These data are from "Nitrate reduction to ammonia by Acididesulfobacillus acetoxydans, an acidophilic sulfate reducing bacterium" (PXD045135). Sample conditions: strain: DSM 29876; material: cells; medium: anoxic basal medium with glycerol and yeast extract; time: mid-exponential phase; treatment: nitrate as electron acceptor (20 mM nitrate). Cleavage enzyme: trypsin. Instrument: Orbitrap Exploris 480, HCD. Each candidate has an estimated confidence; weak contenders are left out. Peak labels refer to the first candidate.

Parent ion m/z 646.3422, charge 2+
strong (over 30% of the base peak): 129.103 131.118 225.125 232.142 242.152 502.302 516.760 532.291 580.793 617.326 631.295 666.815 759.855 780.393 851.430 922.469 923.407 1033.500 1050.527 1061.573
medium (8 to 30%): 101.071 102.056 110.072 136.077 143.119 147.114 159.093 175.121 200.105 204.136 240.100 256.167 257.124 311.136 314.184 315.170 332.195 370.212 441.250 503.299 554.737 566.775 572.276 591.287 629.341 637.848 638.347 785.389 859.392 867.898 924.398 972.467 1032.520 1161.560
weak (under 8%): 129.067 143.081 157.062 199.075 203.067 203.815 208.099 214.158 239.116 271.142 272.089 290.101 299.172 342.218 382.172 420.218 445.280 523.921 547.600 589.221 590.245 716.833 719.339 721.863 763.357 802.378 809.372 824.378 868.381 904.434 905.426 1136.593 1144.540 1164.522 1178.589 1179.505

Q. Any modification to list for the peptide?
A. None to report.

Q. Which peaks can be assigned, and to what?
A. y1 at 147.114, y2 at 204.136, y3 at 332.195, y4 at 445.280, y5 at 502.302, y6 at 617.326, y7 at 780.393, y8 at 851.430, y9 at 922.469, y10 at 1050.527, y11 at 1178.589, b2 at 242.152, b3 at 370.212, b4 at 441.250, y1-18 at 129.103, y3-18 at 314.184, y3-17 at 315.170, y10-18 at 1032.520, y10-17 at 1033.500, y10-18^2 at 516.760, y11-17 at 1161.560, y11-18^2 at 580.793, b2-17 at 225.125, a2 at 214.158, a3 at 342.218, int(AA) at 143.081, int(QA) at 200.105, int(QQ) at 257.124, int(QAA) at 271.142, int(GLQ) at 299.172, immonium Q at 101.071, immonium Y at 136.077

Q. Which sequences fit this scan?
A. IQQAAYDGLQGK, 99%